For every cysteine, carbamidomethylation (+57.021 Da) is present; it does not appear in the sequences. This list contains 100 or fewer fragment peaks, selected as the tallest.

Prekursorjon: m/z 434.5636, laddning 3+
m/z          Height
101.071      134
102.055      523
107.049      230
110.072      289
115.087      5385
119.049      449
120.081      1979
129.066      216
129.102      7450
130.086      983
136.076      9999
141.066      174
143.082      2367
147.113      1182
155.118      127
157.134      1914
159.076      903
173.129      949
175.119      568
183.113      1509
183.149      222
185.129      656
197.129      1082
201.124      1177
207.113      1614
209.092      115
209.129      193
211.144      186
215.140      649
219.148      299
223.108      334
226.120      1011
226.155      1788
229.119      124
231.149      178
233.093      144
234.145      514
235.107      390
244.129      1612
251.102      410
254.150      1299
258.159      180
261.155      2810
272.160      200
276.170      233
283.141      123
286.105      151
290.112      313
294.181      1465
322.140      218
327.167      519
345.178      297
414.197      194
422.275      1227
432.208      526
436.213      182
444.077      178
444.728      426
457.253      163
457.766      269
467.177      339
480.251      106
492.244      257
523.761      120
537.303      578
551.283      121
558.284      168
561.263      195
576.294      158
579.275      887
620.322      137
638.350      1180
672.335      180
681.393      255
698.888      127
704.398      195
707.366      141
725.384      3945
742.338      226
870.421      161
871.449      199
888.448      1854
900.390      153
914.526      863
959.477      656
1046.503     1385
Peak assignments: 147.113 -> y1; 294.181 -> y2; 422.275 -> y3; 537.303 -> y4; 638.350 -> y5; 725.384 -> y6; 888.448 -> y7; 444.728 -> y7^2+; 959.477 -> y8; 480.251 -> y8^2+; 523.761 -> y9^2+; 143.082 -> b2; 129.102 -> y1-H2O; 130.086 -> y1-NH3; 276.170 -> y2-H2O; 707.366 -> y6-H2O; 436.213 -> y7-NH3^2+; 115.087 -> a2; 141.066 -> internal-SA-H2O; 157.134 -> internal-AL-CO; 159.076 -> internal-SA; 173.129 -> internal-LS-CO; 183.113 -> internal-LS-H2O; 185.129 -> internal-AL; 201.124 -> internal-LS; 207.113 -> internal-AY-CO; 223.108 -> internal-YS-CO; 233.093 -> internal-YS-H2O; 235.107 -> internal-AY; 244.129 -> internal-DK; 251.102 -> internal-YS; 254.150 -> internal-ALS-H2O; 272.160 -> internal-ALS; 322.140 -> internal-SAY; 327.167 -> internal-TDK-H2O; 345.178 -> internal-TDK; 432.208 -> internal-STDK; 467.177 -> internal-YSTD; 492.244 -> internal-TDKF; 120.081 -> immonium F; 136.076 -> immonium Y
Putative peptide: AALSAYSTDKFK, 99%
Elemental formula: C59H92N14O19
Monoisotopic mass: 1300.6663 Da
Precursor error: +2.0 ppm
Share of listed intensity explained: 75%
Backbone bonds with an ion: 10 of 11
Protein: Transcription elongation factor GreA (greA, A0A0B7GV08)
Position in protein: 21-32

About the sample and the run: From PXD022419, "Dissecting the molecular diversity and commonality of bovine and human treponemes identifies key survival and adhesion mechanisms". Recorded for this sample: material: cell pellet. Protease for the digest: trypsin. Source instrument: Q Exactive.